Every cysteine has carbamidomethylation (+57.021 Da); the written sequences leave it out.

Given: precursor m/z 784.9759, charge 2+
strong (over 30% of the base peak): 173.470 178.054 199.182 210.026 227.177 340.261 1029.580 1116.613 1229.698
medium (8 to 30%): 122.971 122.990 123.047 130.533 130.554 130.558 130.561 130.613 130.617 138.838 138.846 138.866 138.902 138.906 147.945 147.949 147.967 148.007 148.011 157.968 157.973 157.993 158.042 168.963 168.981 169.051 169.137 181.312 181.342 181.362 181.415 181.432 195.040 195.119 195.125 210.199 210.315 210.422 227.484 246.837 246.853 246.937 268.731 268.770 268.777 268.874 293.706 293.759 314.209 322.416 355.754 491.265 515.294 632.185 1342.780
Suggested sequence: ILLISPTNLIACLK
Confidence in the match: highly likely, 90%
Runners-up: -
Mods: only the fixed ones
Intensity explained: 36%
From protein: DNA recombination protein RmuC (KsCSTR_32960, Q1Q4J9)
Organism: Kuenenia stuttgartiensis
Neutral mass: 1567.937 Da
Residues the ladder does not order: P6-I10, A11-K14
Peak assignments: 227.177 -> b(2) | 1116.613 -> y(10) | 1029.580 -> y(9) | 199.182 -> a(2) | 340.261 -> b(3) | 1229.698 -> y(11) | 1342.780 -> y(12) | 491.265 -> y(4) | 515.294 -> y(9)^2 | 314.209 -> internal LIS

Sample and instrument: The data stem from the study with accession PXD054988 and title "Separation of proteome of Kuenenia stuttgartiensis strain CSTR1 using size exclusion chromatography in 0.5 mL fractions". Sample species: Candidatus Kuenenia stuttgartensis. Protease for the digest: trypsin. Instrument: Orbitrap Fusion, HCD.